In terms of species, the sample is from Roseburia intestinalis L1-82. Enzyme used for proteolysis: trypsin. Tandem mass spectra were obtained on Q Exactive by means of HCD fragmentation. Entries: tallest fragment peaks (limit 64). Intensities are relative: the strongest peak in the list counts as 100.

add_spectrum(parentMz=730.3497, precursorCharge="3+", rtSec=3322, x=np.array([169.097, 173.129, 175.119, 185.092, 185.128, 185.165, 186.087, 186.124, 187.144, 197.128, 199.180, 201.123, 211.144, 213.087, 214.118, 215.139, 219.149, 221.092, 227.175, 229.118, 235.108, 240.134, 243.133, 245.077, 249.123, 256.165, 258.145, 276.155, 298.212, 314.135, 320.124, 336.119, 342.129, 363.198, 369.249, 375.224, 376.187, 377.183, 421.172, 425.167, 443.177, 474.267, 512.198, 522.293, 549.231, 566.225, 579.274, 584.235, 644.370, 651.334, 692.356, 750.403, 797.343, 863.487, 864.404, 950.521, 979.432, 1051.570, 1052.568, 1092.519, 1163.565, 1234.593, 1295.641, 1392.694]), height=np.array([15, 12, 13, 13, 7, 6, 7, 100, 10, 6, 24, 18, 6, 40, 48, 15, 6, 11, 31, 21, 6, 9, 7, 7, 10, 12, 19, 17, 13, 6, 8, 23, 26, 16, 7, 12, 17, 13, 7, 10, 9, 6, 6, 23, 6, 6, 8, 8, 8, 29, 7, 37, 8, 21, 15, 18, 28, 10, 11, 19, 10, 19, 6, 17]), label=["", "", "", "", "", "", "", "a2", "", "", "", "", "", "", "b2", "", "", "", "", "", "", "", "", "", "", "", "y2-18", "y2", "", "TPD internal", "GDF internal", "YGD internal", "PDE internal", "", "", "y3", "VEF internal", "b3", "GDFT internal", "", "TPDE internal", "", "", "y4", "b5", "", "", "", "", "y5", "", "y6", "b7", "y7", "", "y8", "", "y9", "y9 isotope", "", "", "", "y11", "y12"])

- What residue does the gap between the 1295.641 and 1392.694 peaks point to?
  Delta = 97.053; match: proline (P) (residue mass 97.053).

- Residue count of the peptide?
  Length: 19 residues.

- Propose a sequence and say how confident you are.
  NVYGDFTPDETSLVEFVEK - 99%

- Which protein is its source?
  Tail assembly chaperone (RIL182_02237, C7GBZ8), residues 108 to 126.